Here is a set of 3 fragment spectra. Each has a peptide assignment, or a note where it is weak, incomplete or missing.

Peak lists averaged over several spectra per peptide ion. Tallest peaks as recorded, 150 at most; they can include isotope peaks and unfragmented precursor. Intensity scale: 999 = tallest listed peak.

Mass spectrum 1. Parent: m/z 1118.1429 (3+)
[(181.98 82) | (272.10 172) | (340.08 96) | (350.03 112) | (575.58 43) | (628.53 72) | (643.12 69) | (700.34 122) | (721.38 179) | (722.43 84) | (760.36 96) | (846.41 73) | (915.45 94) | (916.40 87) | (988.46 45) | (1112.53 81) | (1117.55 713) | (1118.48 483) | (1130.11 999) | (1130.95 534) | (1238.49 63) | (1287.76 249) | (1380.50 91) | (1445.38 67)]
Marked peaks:
| m/z | ion |
|---|---|
| 272.10 | y2 +PR |
| 643.12 | y5 +NQE |
| 700.34 | y6 +G |
| 916.40 | y8 +SE |
| 1238.49 | y11 +HNA |
| 1130.11 | y20²⁺ |
| 1287.76 | y23²⁺ +SEV |
| 1445.38 | y26²⁺ +ESV |
| 350.03 | b3 +DM(ox)S |
| 340.08 | b6²⁺ +LES |
| 760.36 | b7-H2O |
| 915.45 | y25-NH3³⁺ or y25-H2O³⁺ |
| 1112.53 | precursor-H2O³⁺ |
Ranked matches:
1. DM(ox)SLESVSEVPQNPDQ(deam)EPDHNASEGNQEPR - doubtful
2. DM(ox)SLESVSEVPQ(deam)NPDQEPDHNASEGNQEPR - doubtful
3. DM(ox)SLESVSEVPQN(deam)PDQEPDHNASEGNQEPR - doubtful
4. DM(ox)SLESVSEVPQNPDQEPDHN(deam)ASEGNQEPR - doubtful

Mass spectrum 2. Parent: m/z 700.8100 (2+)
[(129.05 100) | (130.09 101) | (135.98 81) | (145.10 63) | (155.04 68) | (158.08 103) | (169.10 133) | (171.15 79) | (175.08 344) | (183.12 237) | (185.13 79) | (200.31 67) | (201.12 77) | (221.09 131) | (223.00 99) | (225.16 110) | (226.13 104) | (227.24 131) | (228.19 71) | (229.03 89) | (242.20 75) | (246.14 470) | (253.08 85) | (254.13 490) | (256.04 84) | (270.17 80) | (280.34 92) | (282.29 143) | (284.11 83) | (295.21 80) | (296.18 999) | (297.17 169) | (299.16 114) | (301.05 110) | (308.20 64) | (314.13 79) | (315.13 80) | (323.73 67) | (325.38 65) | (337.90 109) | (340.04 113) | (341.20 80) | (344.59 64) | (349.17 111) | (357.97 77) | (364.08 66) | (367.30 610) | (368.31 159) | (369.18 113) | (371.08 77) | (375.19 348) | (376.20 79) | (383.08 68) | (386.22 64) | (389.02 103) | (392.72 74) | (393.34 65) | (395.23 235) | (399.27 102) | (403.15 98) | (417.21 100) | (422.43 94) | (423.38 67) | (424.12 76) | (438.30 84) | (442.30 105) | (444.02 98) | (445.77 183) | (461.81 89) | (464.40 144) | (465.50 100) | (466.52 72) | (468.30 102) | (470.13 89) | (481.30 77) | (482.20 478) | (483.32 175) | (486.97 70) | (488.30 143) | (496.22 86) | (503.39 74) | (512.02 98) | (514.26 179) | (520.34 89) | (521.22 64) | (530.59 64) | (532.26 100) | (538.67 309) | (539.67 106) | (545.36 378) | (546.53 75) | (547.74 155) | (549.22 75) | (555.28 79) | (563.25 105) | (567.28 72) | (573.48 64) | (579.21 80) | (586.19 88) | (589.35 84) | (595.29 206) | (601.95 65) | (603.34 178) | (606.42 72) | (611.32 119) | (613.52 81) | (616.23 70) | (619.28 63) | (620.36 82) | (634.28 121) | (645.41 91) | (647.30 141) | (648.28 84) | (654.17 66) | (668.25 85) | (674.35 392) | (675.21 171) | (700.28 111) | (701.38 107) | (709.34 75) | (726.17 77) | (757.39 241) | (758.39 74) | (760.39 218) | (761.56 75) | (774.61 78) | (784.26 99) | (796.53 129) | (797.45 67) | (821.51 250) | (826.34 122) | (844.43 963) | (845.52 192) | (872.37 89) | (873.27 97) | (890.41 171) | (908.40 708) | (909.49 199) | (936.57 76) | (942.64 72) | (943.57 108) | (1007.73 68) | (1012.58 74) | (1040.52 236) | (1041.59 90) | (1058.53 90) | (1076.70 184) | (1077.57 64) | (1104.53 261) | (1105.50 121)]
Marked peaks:
| m/z | ion |
|---|---|
| 175.08 | y1 +R |
| 246.14 | y2 +A |
| 375.19 | y3 +E |
| 488.30 | y4 +I |
| 545.36 | y5 +G |
| 674.35 | y6 +E |
| 821.51 | y7 +M(ox) |
| 908.40 | y8 +S |
| 227.24 | b2 +(ac)-AL |
| 158.08 | y1-NH3 |
| 890.41 | y8-H2O |
| 538.67 | y10-H3PO4²⁺ |
| 296.18 | b3-H3PO4 |
| 395.23 | b4-H3PO4 |
| 482.20 | b5-H3PO4 |
| 709.34 | b6-H2O |
| 483.32 | b5-H3PO4 13C |
| 546.53 | y5 13C |
| 675.21 | y6 13C |
| 909.49 | y8 13C |
Ranked matches:
1. (ac)-ALS(ph)VSM(ox)EGIEAR - leaning
2. (ac)-ALSVS(ph)M(ox)EGIEAR - doubtful

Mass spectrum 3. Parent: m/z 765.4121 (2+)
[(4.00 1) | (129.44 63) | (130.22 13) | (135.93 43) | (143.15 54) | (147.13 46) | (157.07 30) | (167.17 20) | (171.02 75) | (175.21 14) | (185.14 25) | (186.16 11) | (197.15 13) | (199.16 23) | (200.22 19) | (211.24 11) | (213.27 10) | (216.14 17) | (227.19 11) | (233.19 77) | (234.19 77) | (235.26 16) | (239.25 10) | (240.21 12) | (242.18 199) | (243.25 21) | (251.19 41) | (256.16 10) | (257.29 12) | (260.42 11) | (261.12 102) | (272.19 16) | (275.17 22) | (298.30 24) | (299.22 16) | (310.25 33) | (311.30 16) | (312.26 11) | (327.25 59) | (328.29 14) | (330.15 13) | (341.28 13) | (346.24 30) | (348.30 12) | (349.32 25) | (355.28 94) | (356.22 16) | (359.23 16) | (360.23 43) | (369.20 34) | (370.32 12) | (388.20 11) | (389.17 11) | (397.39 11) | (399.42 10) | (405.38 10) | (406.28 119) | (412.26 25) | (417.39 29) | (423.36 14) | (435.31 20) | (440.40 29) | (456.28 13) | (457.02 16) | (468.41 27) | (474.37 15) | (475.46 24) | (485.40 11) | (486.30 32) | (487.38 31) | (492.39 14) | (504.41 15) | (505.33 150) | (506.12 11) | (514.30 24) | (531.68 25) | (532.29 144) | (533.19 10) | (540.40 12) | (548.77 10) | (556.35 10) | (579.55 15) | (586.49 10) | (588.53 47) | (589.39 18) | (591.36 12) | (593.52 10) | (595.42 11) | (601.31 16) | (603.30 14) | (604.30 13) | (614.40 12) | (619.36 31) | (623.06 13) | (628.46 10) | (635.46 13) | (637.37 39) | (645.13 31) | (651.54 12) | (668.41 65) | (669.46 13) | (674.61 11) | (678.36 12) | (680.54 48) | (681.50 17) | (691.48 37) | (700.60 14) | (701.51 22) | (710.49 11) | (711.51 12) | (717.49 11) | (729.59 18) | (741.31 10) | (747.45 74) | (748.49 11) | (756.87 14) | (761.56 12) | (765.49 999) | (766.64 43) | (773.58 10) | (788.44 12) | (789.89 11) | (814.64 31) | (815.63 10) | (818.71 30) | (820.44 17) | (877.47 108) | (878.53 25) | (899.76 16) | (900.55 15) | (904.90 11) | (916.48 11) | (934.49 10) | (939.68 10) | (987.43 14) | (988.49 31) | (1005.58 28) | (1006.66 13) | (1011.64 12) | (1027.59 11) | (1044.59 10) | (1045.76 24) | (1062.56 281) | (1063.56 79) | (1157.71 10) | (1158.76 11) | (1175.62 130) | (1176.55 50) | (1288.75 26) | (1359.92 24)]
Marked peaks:
| m/z | ion |
|---|---|
| 147.13 | y1 +K |
| 275.17 | y2 +K |
| 346.24 | y3 +A |
| 475.46 | y4 +E |
| 691.48 | y6 +SE |
| 820.44 | y7 +E |
| 877.47 | y8 +G |
| 1005.58 | y9 +Q |
| 1062.56 | y10 +G |
| 1175.62 | y11 +L |
| 588.53 | y11²⁺ |
| 1288.75 | y12 +L |
| 645.13 | y12²⁺ |
| 680.54 | y13²⁺ +A |
| 171.02 | b2 +AV |
| 242.18 | b3 +A |
| 355.28 | b4 +L |
| 468.41 | b5 +L |
| 710.49 | b8 +GQG |
| 257.29 | y2-H2O |
| 987.43 | y9-H2O |
| 988.49 | y9-NH3 |
| 1044.59 | y10-H2O |
| 635.46 | b7-H2O |
| 143.15 | a2 |
| 327.25 | a4 |
| 440.40 | a5 |
| 1027.59 | a11 |
| 356.22 | b4 13C |
| 878.53 | y8 13C |
| 1006.66 | y9 13C |
| 1063.56 | y10 13C |
| 1176.55 | y11 13C |
Ranked matches:
1. AVALLGQGESEEAKK - confident
Cleavages seen: 12 of 14; Stretches of unproven order: A1-V2, S10-E11

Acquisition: Material from Zea mays was analysed. For these spectra the fragmentation method was HCD. Fragments were measured at unit resolution, so match them within 0.5 m/z.